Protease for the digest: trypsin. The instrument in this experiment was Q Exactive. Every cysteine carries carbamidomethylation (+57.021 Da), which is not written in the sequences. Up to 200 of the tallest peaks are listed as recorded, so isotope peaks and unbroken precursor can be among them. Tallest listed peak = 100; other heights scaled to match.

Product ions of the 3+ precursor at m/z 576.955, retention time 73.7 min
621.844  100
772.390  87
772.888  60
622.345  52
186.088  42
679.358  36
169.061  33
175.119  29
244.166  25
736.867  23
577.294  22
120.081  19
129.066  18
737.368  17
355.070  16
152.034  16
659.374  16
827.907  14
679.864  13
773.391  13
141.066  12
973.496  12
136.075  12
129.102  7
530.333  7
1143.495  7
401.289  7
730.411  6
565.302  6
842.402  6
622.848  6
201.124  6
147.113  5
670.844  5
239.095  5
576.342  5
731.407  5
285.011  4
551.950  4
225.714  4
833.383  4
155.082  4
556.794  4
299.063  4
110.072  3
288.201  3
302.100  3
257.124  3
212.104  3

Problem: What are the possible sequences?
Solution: GQADDIRNEAEELLR - confident

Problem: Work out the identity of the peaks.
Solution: 169.061 b2-17, 175.119 y1, 186.088 b2, 257.124 b3, 288.201 y2, 302.100 int. ADD, 401.289 y3, 530.333 y4, 556.794 y9-17(2+), 565.302 y9(2+), 621.844 y10(2+), 622.345 y10(2+)+i, 622.848 y10(2+)+2i, 659.374 y5, 670.844 y11-17(2+), 679.358 y11(2+), 679.864 y11(2+)+i, 730.411 y6, 736.867 y12(2+), 737.368 y12(2+)+i, 772.390 y13(2+), 772.888 y13(2+)+i, 773.391 y13(2+)+2i, 827.907 y14-17(2+), 973.496 y8

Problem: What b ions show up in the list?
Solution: b2 and b3.